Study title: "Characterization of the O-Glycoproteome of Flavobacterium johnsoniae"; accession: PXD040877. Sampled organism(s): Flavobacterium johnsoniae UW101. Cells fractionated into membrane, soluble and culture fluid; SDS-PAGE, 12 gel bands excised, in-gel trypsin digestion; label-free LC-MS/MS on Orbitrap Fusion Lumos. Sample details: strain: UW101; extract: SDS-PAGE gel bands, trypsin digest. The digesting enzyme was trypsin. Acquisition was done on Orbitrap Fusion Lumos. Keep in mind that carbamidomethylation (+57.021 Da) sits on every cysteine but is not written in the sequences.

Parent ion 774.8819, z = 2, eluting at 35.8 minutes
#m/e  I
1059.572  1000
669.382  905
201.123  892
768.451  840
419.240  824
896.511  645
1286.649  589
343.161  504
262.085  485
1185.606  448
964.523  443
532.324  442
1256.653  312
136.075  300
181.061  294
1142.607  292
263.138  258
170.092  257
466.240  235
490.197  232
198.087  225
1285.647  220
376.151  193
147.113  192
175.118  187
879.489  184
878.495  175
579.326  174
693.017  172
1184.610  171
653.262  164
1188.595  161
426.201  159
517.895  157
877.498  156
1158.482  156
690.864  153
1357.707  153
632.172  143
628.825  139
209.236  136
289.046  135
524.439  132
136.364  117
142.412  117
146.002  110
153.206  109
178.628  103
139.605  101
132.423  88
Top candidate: DINM[+15.9949]YQVHIRPF
Match confidence: 0.99
Modified residues: oxidation on M4; Molecular formula: C70H105N19O19S; Theoretical neutral mass: 1547.7555 Da; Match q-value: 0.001; Organism: Flavobacterium johnsoniae; Measured neutral mass: 1547.749 Da; Termini: one end was not made by the enzyme; Stretches of unproven order: D1-N3, P11-F12
Annotation:
ion	m/z
imm Y	136.08
a2+	201.12
internal NM[+15.9949]	262.09
y2+	263.14
b3+	343.16
y3+	419.24
b4-CH4SO+	426.20
b4+	490.20
y4+	532.32
b5+	653.26
y5+	669.38
y6+	768.45
y7-NH3+	879.49
y7+	896.51
y8+	1059.57
y9-CH4SO+	1142.61
y10-CH4SO+	1256.65